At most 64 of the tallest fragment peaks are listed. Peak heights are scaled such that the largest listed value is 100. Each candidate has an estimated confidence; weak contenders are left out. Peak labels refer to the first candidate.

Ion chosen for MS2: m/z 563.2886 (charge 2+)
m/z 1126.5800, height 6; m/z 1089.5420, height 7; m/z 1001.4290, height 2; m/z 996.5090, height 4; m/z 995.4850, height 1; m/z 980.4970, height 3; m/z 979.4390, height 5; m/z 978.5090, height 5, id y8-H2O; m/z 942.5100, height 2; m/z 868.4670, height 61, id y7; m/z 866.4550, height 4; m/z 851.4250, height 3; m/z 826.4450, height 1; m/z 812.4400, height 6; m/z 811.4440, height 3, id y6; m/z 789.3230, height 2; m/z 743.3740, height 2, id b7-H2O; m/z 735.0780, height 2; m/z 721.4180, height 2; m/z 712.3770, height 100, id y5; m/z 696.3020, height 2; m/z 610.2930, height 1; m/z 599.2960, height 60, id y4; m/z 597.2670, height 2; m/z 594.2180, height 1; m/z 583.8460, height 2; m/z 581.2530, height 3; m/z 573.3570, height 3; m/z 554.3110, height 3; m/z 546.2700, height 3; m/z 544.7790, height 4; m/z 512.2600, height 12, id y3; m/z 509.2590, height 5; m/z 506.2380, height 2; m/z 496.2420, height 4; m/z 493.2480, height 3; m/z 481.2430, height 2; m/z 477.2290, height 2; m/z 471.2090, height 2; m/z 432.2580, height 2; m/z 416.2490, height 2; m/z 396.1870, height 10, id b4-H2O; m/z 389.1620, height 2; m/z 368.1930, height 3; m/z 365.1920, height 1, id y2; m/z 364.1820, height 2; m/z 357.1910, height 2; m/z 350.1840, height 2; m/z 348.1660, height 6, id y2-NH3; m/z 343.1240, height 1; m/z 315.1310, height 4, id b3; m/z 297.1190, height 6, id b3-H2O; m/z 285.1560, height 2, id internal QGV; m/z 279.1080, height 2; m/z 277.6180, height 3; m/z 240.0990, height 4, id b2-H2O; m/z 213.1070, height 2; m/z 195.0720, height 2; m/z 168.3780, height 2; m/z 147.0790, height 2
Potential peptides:
1. EQGVLSFW[+3.9949]R	90%
Modified residues: oxidation to kynurenine on W8; Explained intensity: 69%; Backbone bonds with an ion: 6 of 8; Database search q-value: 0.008; Precursor neutral mass: 1124.563 Da

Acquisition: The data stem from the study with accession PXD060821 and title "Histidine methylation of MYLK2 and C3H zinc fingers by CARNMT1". Species in the dataset: Caenorhabditis elegans and Homo sapiens. Sample conditions: strain: Flp-In T-REx 293 (HEK293-derived). Enzyme used for proteolysis: trypsin. Acquisition instrument: timsTOF Pro.